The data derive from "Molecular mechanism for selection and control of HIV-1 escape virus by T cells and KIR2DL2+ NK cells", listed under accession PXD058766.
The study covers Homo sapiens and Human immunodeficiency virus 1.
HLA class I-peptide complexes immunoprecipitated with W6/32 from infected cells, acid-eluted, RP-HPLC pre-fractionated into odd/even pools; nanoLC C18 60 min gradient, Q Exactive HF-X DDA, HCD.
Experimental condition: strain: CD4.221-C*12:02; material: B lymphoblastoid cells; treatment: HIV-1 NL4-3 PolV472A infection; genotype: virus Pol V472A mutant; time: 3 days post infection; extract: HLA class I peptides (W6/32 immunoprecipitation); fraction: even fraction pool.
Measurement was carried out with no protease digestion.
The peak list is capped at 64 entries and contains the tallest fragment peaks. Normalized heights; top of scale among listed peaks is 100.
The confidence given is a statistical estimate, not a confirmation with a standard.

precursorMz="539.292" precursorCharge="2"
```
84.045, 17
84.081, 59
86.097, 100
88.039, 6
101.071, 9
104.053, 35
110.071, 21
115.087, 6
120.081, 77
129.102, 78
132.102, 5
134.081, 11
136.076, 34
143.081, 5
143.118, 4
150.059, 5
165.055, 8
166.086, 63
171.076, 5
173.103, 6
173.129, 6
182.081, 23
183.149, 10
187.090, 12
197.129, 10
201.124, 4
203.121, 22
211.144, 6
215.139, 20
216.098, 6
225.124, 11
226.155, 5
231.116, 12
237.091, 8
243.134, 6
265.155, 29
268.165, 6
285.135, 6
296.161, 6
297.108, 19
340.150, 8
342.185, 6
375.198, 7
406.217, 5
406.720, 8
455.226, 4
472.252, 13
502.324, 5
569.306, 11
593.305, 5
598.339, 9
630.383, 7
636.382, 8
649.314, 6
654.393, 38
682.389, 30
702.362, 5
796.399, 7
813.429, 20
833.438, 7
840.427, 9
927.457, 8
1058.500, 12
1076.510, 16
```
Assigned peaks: 84.045 imm(Q-NH3), 84.081 imm(K-NH3), 86.097 imm(L/I), 101.071 imm(Q), 104.053 imm(M), 120.081 imm(F), 166.086 y1, 216.098 b2, 265.155 y2, 342.185 int(PIM), 455.226 b4-NH3, 472.252 b4, 569.306 b5, 654.393 a6, 682.389 b6, 796.399 b7-NH3, 813.429 b7
Matches: {"NTKQPIMVF": "99%"}
PTMs: none
Explained intensity: 51%
Bond coverage: 6 of 8
Protein's organism: Homo sapiens